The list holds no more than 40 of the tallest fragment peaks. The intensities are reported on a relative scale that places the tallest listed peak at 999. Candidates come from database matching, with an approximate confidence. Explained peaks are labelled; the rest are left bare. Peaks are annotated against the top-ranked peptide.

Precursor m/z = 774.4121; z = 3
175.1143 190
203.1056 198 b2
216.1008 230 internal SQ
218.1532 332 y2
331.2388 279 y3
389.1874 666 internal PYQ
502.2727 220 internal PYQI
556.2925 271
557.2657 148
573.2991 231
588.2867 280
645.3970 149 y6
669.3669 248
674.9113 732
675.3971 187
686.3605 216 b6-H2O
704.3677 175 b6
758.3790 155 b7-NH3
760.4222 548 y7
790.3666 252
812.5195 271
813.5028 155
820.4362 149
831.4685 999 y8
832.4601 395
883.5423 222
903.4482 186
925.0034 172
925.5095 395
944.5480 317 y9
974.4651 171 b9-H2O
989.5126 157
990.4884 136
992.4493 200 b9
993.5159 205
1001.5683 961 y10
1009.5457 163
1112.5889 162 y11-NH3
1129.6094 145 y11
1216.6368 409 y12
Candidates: {"TTPYQIAC[+57.0215]GISQGLADNTVIAK": 0.99}
Modified residues: carbamidomethylation on C8
Molecular formula: C100H165N27O34S
Error: +17.7 ppm
Protein: Threonine--tRNA ligase 1, cytoplasmic (TARS1, P26639)
Protein's organism: Homo sapiens
Precursor neutral mass: 2320.214 Da
Order taken from the database: P3-I6, A7-G9, N17-V19, A21-K22

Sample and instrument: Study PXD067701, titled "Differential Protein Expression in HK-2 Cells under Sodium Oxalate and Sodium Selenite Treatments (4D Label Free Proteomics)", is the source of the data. The sample was obtained from Homo sapiens. Experimental condition: strain: HK-2; material: cells; treatment: sodium oxalate. The proteins were cleaved with trypsin. Mass spectrometer Q Exactive, fragmentation HCD.